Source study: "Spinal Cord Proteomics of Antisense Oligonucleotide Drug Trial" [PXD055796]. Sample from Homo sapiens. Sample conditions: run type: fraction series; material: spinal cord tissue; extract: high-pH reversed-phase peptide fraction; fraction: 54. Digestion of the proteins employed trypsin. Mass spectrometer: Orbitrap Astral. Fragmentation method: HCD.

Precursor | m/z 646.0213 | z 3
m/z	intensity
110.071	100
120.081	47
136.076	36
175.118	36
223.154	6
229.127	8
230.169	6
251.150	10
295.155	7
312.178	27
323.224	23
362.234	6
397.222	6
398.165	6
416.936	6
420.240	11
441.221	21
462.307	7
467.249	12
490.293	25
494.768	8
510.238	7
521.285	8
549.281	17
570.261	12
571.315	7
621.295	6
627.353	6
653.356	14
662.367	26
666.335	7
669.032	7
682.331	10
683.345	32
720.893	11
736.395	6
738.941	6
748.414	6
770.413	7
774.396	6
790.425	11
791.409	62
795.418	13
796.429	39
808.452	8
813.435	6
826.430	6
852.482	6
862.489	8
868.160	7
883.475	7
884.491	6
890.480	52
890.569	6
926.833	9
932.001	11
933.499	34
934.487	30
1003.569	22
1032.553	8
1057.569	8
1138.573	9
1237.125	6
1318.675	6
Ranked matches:
#1 (+304.21)-DELEVIHLIEEHR (99%)
Theoretical neutral mass: 1935.0386 Da
Precursor error: +1.8 ppm
Explained intensity: 55%
Backbone bonds with an ion: 12 of 12
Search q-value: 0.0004
Measured neutral mass: 1935.042 Da
Explained peaks: 110.071 H immonium, 791.409 b4, 890.480 b5, 796.429 y6, 175.118 y1, 933.499 y7, 683.345 y5, 312.178 y2, 662.367 b3, 1003.569 b6, 441.221 y3, 549.281 b2, 570.261 y4, 467.249 y7²⁺, 420.240 b1, 251.150 internal IH, 521.285 a2, 295.155 y2-NH3, 627.353 b8²⁺, 748.414 b10²⁺, 223.154 internal IH-CO